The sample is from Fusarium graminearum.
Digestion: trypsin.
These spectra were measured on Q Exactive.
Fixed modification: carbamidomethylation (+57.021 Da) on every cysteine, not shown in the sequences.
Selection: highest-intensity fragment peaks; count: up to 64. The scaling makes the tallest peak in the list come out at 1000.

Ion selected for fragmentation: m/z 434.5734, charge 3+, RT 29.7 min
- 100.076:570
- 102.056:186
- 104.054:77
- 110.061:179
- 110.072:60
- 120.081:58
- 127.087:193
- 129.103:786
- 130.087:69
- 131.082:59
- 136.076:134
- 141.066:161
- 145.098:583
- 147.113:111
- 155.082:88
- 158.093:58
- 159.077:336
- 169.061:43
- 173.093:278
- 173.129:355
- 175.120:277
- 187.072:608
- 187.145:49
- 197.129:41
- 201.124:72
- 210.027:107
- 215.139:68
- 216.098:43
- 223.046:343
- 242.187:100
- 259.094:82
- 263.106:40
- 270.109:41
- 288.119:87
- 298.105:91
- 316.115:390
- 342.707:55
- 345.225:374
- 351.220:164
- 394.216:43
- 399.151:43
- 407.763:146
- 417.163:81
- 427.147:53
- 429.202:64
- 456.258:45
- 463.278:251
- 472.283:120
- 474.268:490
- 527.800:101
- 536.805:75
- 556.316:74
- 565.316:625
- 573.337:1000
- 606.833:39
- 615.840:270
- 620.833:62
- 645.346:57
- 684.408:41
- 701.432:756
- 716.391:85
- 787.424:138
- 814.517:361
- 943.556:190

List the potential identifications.
ATGEELKVEGLR - 99%

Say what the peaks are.
102.056 = imm. E | 131.082 = int TG-CO | 141.066 = int TG-H2O | 145.098 = a2 | 155.082 = b2-H2O | 158.093 = y1-NH3 | 159.077 = int TG | 169.061 = int GE-H2O | 173.093 = b2 | 175.120 = y1 | 187.072 = int GE | 242.187 = int LK | 259.094 = int EE | 270.109 = int TGE-H2O | 288.119 = int TGE | 298.105 = int GEE-H2O | 316.115 = int GEE | 342.707 = y6-NH3^2 | 345.225 = y3 | 351.220 = y6^2 | 407.763 = y7^2 | 417.163 = int TGEE | 429.202 = int GEEL | 456.258 = y4-H2O | 463.278 = y8-H2O^2 | 472.283 = y8^2 | 474.268 = y4 | 527.800 = y9-H2O^2 | 536.805 = y9^2 | 556.316 = y5-NH3 | 565.316 = y10^2 | 573.337 = y5 | 606.833 = y11-H2O^2 | 615.840 = y11^2 | 684.408 = y6-NH3 | 701.432 = y6 | 814.517 = y7 | 943.556 = y8

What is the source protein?
Rab GDP dissociation inhibitor (FUG_LOCUS356141, A0A2H3FGT7, Gibberella zeae), residues 444 to 455.

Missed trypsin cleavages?
1: after K7.

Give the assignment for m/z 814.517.
For m/z 814.517, the assignment is y7: the last 7 residues (LKVEGLR), charge 1+.